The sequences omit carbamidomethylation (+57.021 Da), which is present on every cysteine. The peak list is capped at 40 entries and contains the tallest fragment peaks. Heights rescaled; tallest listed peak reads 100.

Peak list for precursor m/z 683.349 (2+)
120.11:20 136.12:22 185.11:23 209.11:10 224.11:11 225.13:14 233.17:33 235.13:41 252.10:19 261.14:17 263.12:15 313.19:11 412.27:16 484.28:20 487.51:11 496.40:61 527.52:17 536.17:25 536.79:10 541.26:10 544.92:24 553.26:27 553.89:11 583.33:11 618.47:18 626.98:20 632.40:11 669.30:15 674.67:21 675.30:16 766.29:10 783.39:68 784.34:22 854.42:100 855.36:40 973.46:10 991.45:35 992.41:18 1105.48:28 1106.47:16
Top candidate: LFNHANQEVQR(+10.01)
Probability: 99%
Modified residues: a heavy SILAC label on R11 | Elemental formula: C52[13C]6H90N16[15N]4O18 | Intensity explained: 69% | Source protein: Plakophilin-3 (PKP3, Q9Y446) | Organism: Homo sapiens | Measured neutral mass: 1364.683 Da
Peak annotations: 120.11 (Imm-F), 185.11 (y1), 233.17 (a2), 261.14 (b2), 313.19 (y2), 412.27 (y3), 484.28 (a4), 496.40 (y8^2), 541.26 (y4), 553.26 (y9^2), 583.33 (b5), 626.98 (y10^2), 669.30 (y5), 674.67 (prec-H2O^2), 783.39 (y6), 784.34 (y6 isotope), 854.42 (y7), 855.36 (y7 isotope), 973.46 (y8-H2O), 991.45 (y8), 992.41 (y8 isotope), 1105.48 (y9), 1106.47 (y9 isotope)

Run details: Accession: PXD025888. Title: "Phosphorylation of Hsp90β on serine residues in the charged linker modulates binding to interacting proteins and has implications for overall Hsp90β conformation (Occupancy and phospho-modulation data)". This one is from Homo sapiens. Analysis was carried out on Orbitrap Fusion. Fragment m/z values are accurate only to about 0.5.